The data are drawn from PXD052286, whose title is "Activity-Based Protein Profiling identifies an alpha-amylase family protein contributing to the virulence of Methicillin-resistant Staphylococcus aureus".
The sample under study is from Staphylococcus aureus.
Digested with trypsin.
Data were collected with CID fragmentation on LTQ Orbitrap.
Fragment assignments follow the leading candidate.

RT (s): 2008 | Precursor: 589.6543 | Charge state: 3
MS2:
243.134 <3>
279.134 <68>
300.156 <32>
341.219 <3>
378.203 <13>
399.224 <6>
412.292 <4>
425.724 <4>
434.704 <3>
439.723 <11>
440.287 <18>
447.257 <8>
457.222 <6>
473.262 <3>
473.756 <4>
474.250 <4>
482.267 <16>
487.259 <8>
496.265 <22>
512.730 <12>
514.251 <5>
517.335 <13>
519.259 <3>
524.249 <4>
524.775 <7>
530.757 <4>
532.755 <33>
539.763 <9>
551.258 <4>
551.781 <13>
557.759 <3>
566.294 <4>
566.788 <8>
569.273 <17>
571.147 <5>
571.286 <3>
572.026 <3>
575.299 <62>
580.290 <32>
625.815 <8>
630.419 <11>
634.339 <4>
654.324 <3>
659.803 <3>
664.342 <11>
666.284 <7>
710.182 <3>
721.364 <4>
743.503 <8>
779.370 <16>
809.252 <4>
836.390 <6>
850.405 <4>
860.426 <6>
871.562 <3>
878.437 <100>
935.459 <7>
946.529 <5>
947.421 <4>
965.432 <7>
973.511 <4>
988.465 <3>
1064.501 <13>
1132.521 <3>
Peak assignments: 517.335 y5, 630.419 y6 +I, 743.503 y7 +L, 871.562 y8 +Q, 512.730 b9^2, 569.273 b10^2 +L, 625.815 b11^2 +I, 654.324 b12^2 +G
Matches:
- C[Carbamidomethyl]IGHAEDIQLIGVTIK (likely)